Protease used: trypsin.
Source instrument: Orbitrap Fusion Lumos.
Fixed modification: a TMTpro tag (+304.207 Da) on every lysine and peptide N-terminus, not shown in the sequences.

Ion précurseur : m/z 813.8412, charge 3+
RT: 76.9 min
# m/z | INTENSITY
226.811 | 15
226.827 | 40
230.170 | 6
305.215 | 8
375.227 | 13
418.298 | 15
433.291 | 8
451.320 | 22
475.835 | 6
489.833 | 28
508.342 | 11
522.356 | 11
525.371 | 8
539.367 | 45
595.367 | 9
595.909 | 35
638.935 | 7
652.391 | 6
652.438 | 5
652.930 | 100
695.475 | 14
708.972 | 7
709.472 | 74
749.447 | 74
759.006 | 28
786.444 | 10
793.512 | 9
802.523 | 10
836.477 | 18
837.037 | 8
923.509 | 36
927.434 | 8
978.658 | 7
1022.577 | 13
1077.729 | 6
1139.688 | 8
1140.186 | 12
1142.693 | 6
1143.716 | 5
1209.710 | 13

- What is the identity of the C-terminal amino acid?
  Residue: lysine (K).

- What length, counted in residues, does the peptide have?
  Its length is 15 residues.

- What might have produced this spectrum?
  KQLVLNLVSSPGSGK (firm, 99%)

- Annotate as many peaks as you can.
  cleaved tag (305.215) | y5++ (375.227) | b2++ (433.291) | y1 (451.320) | b3++ (489.833) | y2 (508.342) | b4++ (539.367) | y3 (595.367) | b5++ (595.909) | y4 (652.391) | b6++ (652.930) | b7++ (709.472) | y5 (749.447) | b8++ (759.006) | b9-H2O++ (793.512) | b9++ (802.523) | y6 (836.477) | b10-H2O++ (837.037) | y7 (923.509) | b3 (978.658) | y8 (1022.577) | b4 (1077.729)